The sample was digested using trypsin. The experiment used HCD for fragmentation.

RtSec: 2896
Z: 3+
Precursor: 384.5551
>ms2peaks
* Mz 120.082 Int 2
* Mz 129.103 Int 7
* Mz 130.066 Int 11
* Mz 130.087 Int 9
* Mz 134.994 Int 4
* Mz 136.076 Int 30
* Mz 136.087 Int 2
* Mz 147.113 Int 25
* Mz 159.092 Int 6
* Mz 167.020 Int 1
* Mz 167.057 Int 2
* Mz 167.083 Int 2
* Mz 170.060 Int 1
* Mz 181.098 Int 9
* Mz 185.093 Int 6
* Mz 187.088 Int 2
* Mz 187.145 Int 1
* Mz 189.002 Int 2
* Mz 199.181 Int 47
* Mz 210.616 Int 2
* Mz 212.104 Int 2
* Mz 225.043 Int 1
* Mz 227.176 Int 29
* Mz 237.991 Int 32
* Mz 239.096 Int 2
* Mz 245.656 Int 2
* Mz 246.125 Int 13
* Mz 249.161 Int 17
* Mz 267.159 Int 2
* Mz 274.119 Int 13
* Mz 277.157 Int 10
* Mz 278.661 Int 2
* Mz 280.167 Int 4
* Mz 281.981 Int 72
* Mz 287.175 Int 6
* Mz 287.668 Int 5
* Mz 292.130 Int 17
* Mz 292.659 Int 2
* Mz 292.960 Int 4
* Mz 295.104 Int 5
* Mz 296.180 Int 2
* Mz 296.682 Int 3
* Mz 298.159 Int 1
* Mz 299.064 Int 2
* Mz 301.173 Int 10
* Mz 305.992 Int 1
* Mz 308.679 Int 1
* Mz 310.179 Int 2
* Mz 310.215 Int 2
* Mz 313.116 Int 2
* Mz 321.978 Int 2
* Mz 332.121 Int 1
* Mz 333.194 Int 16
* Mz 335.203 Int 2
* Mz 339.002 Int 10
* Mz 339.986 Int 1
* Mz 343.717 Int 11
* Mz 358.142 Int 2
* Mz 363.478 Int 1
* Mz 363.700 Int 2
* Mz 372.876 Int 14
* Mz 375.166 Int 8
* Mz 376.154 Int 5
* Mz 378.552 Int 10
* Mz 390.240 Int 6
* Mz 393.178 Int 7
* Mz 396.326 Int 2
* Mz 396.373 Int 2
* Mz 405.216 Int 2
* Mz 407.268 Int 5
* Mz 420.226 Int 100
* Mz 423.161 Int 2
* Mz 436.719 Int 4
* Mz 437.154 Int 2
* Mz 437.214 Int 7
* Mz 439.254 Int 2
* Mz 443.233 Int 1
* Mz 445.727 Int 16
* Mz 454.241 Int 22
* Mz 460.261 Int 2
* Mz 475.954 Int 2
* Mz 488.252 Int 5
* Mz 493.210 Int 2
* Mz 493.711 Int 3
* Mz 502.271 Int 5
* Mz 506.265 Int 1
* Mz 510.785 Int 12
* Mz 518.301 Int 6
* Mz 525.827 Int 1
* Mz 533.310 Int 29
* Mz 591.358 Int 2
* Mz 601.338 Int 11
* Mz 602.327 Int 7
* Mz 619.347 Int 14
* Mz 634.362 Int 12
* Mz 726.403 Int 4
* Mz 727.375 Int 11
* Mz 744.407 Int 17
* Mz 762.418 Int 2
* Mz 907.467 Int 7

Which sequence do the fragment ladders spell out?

The precursor sits at m/z 384.5551 with charge 3+, so the neutral mass is 1150.643 Da.

y-ion ladder, read starting at the C-terminus, from H2O plus a proton (19.018):
y1 147.113: +128.095 = K
y2 333.194: +186.081 = W
y3 420.226: +87.032 = S
y4 533.310: +113.084 = L/I
y5 634.362: +101.052 = T
y6 762.418: +128.056 = Q
Subtract the last y ion from the whole peptide (MH+): 389.23 = a gap of unknown composition

b ladder, starting at 1.007 for a proton, read from the N-terminus:
b2 227.176: +226.169 = maybe L/I + L/I
b3 390.240: +163.064 = Y
b4 518.301: +128.061 = Q
b5 619.347: +101.046 = T

That gives <226.169>YQTLSWK; these steps do not settle the rest. Leu and Ile weigh the same, so both are written L.

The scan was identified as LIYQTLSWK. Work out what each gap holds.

226.169: LI, 226.168 by calculation
Total: 1150.639 Da calculated, 1150.643 Da from the precursor.

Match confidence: confident, 99%
Peak annotations: 129.103: y1-H2O+; 130.087: y1-NH3+; 136.076: imm Y; 147.113: y1+; 159.092: imm W; 199.181: a2+; 210.616: y3++; 227.176: b2+; 246.125: internal SW-CO; 249.161: internal IY-CO; 267.159: y4++; 274.119: internal SW; 277.157: internal IY; 292.130: internal YQ; 308.679: y5-H2O++; 333.194: y2+; 375.166: internal YQT-H2O; 378.552: p-H2O+++; 390.240: b3+; 393.178: internal YQT; 405.216: internal IYQ; 420.226: y3+; 454.241: y7-H2O++; 488.252: internal TLSW; 506.265: internal IYQT; 510.785: y8-H2O++; 518.301: b4+; 533.310: y4+; 601.338: b5-H2O+; 602.327: b5-NH3+; 619.347: b5+; 634.362: y5+; 744.407: y6-H2O+; 762.418: y6+; 907.467: y7-H2O+